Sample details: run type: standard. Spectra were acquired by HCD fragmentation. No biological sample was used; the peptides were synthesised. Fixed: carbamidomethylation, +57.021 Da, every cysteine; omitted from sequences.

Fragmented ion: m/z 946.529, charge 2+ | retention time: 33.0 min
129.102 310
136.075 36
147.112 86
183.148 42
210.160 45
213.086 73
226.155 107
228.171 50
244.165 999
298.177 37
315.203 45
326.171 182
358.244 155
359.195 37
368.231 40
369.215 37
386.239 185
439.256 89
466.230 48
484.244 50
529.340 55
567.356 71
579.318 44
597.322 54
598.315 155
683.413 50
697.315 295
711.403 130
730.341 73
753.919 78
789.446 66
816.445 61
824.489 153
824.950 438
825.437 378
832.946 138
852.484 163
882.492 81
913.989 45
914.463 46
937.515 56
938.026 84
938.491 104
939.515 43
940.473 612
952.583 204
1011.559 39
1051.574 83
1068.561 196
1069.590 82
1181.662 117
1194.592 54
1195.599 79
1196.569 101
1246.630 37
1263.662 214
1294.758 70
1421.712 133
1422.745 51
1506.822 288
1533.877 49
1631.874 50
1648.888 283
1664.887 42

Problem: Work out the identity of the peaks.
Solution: 147.112 y(1) +K, 244.165 y(2) +P, 359.195 y(3) +D, 730.341 y(6) +NQE, 940.473 y(8) +PL, 1068.561 y(9) +K, 1181.662 y(10) +L, 1294.758 y(11) +I, 1506.822 y(13) +PD, 753.919 y(13)^2+, 789.446 y(14)^2+ +A, 1664.887 y(15) +S, 832.946 y(15)^2+, 882.492 y(16)^2+ +V, 228.171 b(2) +KV, 315.203 b(3) +S, 386.239 b(4) +A, 598.315 b(6) +PD, 711.403 b(7) +I, 824.489 b(8) +L, 952.583 b(9) +K, 1533.877 b(14), 1648.888 b(15) +D, 824.950 b(15)^2+, 129.102 y(1)-H2O, 226.155 y(2)-H2O, 210.160 b(2)-H2O, 298.177 b(3)-NH3, 368.231 b(4)-H2O, 369.215 b(4)-NH3, 1631.874 b(15)-NH3, 816.445 b(15)-NH3^2+, 358.244 a(4), 683.413 a(7), 937.515 precursor-H2O^2+, 938.026 precursor-NH3^2+, 213.086 PD internal, 326.171 PDI internal, 439.256 PDIL internal, 697.315 PLNQED internal

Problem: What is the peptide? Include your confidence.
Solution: KVSAPDILKPLNQEDPK, 99%